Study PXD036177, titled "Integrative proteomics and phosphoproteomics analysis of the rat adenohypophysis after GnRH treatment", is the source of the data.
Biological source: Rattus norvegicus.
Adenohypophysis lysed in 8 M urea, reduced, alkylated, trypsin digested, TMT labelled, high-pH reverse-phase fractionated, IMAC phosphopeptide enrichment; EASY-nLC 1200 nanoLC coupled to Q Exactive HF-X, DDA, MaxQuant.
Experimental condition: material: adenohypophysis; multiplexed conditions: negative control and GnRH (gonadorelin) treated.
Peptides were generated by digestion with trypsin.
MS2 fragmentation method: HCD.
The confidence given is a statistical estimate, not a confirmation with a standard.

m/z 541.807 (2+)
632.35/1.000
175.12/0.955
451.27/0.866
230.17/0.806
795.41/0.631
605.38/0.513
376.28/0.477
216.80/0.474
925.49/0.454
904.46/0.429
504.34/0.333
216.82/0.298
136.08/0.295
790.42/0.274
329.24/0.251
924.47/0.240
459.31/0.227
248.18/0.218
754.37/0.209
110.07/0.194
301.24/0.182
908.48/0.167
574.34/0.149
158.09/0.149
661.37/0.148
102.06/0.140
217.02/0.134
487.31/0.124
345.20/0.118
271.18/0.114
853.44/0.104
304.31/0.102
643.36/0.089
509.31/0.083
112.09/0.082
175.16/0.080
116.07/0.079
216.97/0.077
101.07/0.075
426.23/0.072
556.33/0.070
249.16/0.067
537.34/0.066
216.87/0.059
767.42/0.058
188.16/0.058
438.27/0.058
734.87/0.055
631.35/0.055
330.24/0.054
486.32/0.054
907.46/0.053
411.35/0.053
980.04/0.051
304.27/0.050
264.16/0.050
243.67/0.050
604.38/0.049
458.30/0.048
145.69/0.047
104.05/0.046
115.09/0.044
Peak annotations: 175.12 is y1 +R, 451.27 is y3 +YI, 754.37 is y6 +TSD, 329.24 is b1 +(+229.16)-V, 632.35 is b4 +TSD, 795.41 is b5 +Y, 158.09 is y1-NH3, 271.18 is y2-NH3, 301.24 is a1, 767.42 is a5, 112.09 is R-NH3 immonium, 136.08 is Y immonium, 230.17 is intact tag
Likeliest peptide: (+229.16)-VTSDYIR
Assignment confidence: 0.70
Neutral mass: 1081.599 Da